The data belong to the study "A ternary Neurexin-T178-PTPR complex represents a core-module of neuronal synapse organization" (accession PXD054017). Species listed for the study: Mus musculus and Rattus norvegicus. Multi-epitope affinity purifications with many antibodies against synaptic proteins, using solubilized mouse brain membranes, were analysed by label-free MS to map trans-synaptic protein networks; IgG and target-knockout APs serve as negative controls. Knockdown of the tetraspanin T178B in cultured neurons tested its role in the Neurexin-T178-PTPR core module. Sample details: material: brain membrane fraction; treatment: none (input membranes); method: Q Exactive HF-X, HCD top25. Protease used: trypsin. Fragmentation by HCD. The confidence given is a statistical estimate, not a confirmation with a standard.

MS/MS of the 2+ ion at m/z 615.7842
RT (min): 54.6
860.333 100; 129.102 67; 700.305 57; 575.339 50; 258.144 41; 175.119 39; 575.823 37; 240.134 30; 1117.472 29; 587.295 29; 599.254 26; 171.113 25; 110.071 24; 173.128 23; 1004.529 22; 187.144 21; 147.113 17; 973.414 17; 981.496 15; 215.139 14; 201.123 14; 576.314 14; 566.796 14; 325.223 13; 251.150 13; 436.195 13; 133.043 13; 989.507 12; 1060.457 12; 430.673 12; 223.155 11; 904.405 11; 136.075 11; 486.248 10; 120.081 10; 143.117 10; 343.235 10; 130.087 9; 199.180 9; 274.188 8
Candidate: LGSLC[+57.0215]TYC[+57.0215]TR, probability 0.99
Modifications: carbamidomethylation on C5 and carbamidomethylation on C8 | Precursor mass error: +0.5 ppm | Share of listed intensity explained: 52% | Cleavages seen: 8 of 9 | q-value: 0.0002 | Order not shown by the fragments: C8-T9
Ions assigned:
y6	860.333
y5	700.305
b3	258.144
y1	175.119
b3-H2O	240.134
y9	1117.472
y4	599.254
b2	171.113
internal-SL-CO	173.128
y7	973.414
internal-SL	201.123
y3	436.195
imm C(cam)	133.043
y8	1060.457
y6²⁺	430.673
imm Y	136.075
a2	143.117